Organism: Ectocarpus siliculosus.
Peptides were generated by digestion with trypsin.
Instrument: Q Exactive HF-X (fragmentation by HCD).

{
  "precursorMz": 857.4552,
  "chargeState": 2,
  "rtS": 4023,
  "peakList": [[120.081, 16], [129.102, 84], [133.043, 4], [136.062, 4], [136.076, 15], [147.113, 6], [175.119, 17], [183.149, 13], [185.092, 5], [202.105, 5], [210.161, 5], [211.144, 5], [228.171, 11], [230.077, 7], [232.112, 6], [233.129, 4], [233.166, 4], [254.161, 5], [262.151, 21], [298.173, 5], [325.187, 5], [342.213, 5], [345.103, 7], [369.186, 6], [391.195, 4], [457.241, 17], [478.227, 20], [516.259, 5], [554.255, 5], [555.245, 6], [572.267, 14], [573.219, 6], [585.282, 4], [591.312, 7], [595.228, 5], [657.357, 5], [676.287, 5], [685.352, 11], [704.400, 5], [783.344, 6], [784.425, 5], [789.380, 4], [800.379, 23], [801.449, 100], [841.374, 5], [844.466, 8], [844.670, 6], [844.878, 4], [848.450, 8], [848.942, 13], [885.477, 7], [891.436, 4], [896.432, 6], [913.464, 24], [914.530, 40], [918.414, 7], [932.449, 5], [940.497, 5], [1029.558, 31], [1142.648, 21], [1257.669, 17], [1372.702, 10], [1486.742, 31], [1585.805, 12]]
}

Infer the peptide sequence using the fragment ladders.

Precursor at m/z 857.4552 and 2+, hence neutral mass 1712.896 Da.

We read the y series from the C-terminus, starting from water plus a proton (19.018):
y1 175.119: +156.101 = R
y2 262.151: +87.032 = S
y3 391.195: +129.044 = E
y4 478.227: +87.032 = S
y5 591.312: +113.085 = L/I
y6 704.400: +113.088 = L/I
y7 801.449: +97.049 = P
y8 914.530: +113.081 = L/I
y9 1029.558: +115.028 = D
y10 1142.648: +113.090 = L/I
y11 1257.669: +115.021 = D
y12 1372.702: +115.033 = D
y13 1486.742: +114.040 = N
y14 1585.805: +99.063 = V
The whole peptide (MH+) lies 128.10 above the last y ion, matching K

b-ion series, N-terminus onward, starting at 1.007 (a proton):
b2 228.171: +227.164 = maybe K + V; order not shown
b3 342.213: +114.042 = N
b4 457.241: +115.028 = D
b5 572.267: +115.026 = D
b6 685.352: +113.085 = L/I
b7 800.379: +115.027 = D
b8 913.464: +113.085 = L/I

Sequence matched: KVNDDLDIPLLSESR (theoretical mass 1712.894 Da). The mass differences alone cannot distinguish L from I.

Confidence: 99%
Peak annotations: 175.119: y1, 210.161: b2-18, 211.144: b2-17, 228.171: b2, 230.077: internal ND, 262.151: y2, 325.187: b3-17, 342.213: b3, 345.103: internal NDD, 391.195: y3, 457.241: b4, 478.227: y4, 554.255: b5-18, 555.245: b5-17, 572.267: b5, 591.312: y5, 657.357: a6, 685.352: b6, 704.400: y6, 783.344: b7-17, 784.425: y7-17, 800.379: b7, 801.449: y7, 848.450: precursor-18^2, 848.942: precursor-17^2, 896.432: b8-17, 913.464: b8, 914.530: y8, 1029.558: y9, 1142.648: y10, 1257.669: y11, 1372.702: y12, 1486.742: y13, 1585.805: y14